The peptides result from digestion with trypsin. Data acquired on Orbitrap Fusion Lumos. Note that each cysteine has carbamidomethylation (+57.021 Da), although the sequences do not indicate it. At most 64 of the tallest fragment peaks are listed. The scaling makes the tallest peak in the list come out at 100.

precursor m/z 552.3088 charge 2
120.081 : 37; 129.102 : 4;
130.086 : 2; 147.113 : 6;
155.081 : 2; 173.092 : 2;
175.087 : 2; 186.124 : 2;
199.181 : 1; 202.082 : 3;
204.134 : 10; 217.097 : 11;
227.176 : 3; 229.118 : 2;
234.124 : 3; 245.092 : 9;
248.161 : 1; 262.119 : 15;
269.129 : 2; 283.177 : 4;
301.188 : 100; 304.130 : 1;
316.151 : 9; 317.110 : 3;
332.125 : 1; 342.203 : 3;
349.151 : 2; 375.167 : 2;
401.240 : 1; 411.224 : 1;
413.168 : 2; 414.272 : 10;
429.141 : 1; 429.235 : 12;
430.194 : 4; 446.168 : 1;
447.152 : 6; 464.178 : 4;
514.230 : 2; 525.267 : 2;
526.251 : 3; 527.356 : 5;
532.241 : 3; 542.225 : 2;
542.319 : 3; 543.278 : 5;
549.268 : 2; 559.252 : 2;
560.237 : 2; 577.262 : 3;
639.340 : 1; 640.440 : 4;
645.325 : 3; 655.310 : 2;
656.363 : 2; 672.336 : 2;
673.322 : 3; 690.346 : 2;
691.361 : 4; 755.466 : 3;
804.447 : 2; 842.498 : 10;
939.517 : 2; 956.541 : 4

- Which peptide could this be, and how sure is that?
  FNSDILIPGK
Conf.: near certain, 99%

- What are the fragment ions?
  301.188 y3; 120.081 immonium F; 262.119 b2; 429.235 int. SDIL; 204.134 y2; 842.498 y8; 414.272 y4; 245.092 b2-NH3; 316.151 int. SDI; 147.113 y1; 447.152 b4-NH3; 527.356 y5; 129.102 y1-H2O; 464.178 b4; 956.541 y9; 640.440 y6; 283.177 y3-H2O; 430.194 int. NSDI; 577.262 b5; 342.203 int. DIL; 755.466 y7; 234.124 a2; 317.110 int. NSD; 673.322 b6-NH3; 227.176 int. IL; 202.082 int. NS; 560.237 b5-NH3; 672.336 b6-H2O; 186.124 y2-H2O; 349.151 b3; 939.517 y9-NH3; 690.346 b6; 559.252 b5-H2O; 155.081 int. PG; 549.268 a5; 229.118 int. DI; 130.086 y1-NH3; 199.181 int. IL-CO; 446.168 b4-H2O; 332.125 b3-NH3

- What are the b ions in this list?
  b2, b3, b4, b5 and b6.

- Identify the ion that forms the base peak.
  Peak at m/z 301.188, assigned y3: the last 3 residues (PGK), charge 1+.

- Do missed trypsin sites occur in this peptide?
  None were missed.